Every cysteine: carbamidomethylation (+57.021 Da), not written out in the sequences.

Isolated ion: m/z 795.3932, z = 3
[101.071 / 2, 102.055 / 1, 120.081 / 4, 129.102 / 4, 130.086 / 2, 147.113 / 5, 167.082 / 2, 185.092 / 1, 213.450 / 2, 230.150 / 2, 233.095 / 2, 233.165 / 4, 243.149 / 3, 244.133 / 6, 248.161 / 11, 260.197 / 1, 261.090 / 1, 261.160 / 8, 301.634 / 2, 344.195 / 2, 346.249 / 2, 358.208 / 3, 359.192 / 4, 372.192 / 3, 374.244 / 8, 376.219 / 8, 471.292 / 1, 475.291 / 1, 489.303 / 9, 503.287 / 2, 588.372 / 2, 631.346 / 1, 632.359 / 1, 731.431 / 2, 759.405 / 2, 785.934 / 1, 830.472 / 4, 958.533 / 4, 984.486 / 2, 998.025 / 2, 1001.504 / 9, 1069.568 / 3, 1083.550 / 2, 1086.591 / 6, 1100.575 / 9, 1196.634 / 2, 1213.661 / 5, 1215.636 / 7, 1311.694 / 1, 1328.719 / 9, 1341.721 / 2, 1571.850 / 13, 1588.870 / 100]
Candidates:
1. EMEPNDDIKEANGPIVEGVTVK (prob. 0.90)
Modified residues: none
Cleavages seen: 6 of 21
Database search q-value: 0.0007
Precursor neutral mass: 2383.158 Da
Assigned peaks: y(1) at 147.113; y(1)-H2O at 129.102; a(2) at 233.095; y(7) at 731.431; y(1)-NH3 at 130.086; y(19)(2+) at 998.025; a(1) at 102.055; b(2) at 261.090; y(9)(2+) at 471.292; y(6) at 632.359

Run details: Proteins were proteolysed with trypsin. Instrument for these spectra: Q Exactive HF-X. The software merged each recognised isotope cluster into one peak at charge 1.